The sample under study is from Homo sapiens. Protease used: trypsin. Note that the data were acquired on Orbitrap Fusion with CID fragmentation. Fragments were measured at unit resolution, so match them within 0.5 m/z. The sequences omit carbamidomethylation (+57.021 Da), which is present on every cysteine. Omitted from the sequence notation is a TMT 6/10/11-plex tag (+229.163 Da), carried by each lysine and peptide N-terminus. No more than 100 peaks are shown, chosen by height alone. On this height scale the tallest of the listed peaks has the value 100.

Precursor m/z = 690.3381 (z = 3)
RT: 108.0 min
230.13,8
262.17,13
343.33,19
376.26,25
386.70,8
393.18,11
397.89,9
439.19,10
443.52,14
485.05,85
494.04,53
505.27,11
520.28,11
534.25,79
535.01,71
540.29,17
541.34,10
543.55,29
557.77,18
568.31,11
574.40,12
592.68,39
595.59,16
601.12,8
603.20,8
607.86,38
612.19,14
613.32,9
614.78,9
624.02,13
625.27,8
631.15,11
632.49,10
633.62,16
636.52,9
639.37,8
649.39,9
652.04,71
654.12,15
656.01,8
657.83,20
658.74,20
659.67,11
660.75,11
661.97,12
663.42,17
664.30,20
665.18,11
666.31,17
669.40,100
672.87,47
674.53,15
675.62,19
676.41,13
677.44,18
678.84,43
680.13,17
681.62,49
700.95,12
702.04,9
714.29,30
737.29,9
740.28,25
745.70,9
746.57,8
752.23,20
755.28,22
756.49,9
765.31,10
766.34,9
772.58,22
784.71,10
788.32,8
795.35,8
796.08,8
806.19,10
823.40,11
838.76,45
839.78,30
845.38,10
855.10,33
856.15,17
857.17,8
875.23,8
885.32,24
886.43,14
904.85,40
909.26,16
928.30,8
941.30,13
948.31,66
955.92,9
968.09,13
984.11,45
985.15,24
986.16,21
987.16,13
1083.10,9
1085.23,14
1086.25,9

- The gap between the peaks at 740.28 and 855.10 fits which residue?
  A gap of 114.82 fits aspartate (D), residue mass 115.03.

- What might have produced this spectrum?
  * IPTACITVEDAEM(ox)MSR, probability 95%

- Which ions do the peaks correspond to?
  262.17 -> y2; 393.18 -> y3; 540.29 -> y4; 669.40 -> y5; 740.28 -> y6; 855.10 -> y7; 984.11 -> y8; 592.68 -> y10²⁺; 649.39 -> y11²⁺; 612.19 -> b4; 386.70 -> b5²⁺; 885.32 -> b6; 607.86 -> b9²⁺; 700.95 -> b11²⁺; 838.76 -> b13²⁺; 904.85 -> b14²⁺; 948.31 -> b15²⁺; 534.25 -> b8-H2O²⁺; 765.31 -> b12²⁺ or y13²⁺; 856.15 -> y7 13C; 886.43 -> b6 13C; 985.15 -> y8 13C

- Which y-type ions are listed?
  y2, y3, y4, y5, y6, y7, y8, y10 and y11.